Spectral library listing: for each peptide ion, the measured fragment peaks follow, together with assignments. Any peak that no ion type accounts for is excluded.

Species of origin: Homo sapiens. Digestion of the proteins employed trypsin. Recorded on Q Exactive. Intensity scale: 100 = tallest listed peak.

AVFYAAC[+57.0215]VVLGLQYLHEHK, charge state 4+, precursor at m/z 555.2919
143.1174=100 [a2]
147.1122=64 [y1]
171.1117=61 [b2]
270.1797=24 [int(VLG)]
284.1718=30 [y2]
318.1795=21 [b3]
382.1752=27 [int(FYA)]
396.1852=31 [y3-NH3]
469.2334=22 [y7-NH3^2]
552.2834=25 [b5]
562.7932=80 [y9^2]
619.3351=70 [y10^2]
663.3575=37 [y5]
668.8664=38 [y11^2]
826.4145=51 [y6]
954.4749=39 [y7]
1124.5830=51 [y9]
1237.6660=32 [y10]
Conf.: confident

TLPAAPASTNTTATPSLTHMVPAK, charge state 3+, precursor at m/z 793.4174
147.1125=18 [y1]
187.1436=98 [a2]
215.1385=33 [b2]
240.1335=100 [int(PAA)]
256.1283=15 [int(PAS)]
315.2013=88 [y3]
408.2214=14 [int(PAAPA)]
414.2718=16 [y4]
483.2375=17 [int(LTHM)]
540.7958=41 [y10^2]
682.3654=14 [y6]
766.3931=33 [y7-NH3]
783.4241=16 [y7]
896.4911=12 [y8]
954.4825=17 [y19-NH3^2]
962.9920=48 [y19^2]
963.4918=63 [y19^2+i]
1080.5850=96 [y10]
1181.6272=32 [y11]
1252.6672=22 [y12]
1454.7546=11 [y14]
Conf.: confident

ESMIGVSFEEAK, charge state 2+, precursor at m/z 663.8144
147.1122=11 [y1]
189.0863=7 [a2]
199.0707=26 [b2-H2O]
201.1228=15 [y2-NH3]
217.0813=21 [b2]
218.1503=10 [y2]
329.1815=8 [y3-H2O]
330.1089=39 [b3-H2O]
348.1214=18 [b3]
443.1904=7 [b4-H2O]
476.2335=10 [y4]
500.2154=8 [b5-H2O]
623.3051=10 [y5]
710.3326=43 [y6]
809.3947=23 [y7]
866.4215=100 [y8]
979.5044=25 [y9]
1110.5405=8 [y10]
Conf.: confident